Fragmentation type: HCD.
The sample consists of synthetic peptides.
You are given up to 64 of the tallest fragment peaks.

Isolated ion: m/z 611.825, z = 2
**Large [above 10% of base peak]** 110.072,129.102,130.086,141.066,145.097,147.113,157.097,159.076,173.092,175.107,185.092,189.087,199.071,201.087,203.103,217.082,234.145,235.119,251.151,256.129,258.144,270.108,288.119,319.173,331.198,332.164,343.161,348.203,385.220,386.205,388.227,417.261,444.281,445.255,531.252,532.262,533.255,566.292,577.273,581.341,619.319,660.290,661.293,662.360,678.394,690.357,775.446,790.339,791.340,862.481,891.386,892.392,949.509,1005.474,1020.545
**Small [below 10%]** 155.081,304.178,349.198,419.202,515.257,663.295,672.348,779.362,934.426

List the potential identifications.
TTASSPPHLPSK
Probability correct: 99%

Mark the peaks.
y1	147.113
y2	234.145
y3	331.198
y4	444.281
y5	581.341
y6	678.394
y7	775.446
y7^2	388.227
y8	862.481
y9	949.509
y10	1020.545
b2	203.103
b8	779.362
y1-H2O	129.102
y1-NH3	130.086
b2-H2O	185.092
b3-H2O	256.129
b4-H2O	343.161
a2	175.107
int AS-H2O	141.066
int TA-CO	145.097
int TA-H2O	155.081
int AS	159.076
int TA	173.092
int PH	235.119
int HL	251.151
int PHL	348.203
int SPPH	419.202
int PPHL	445.255
H immonium	110.072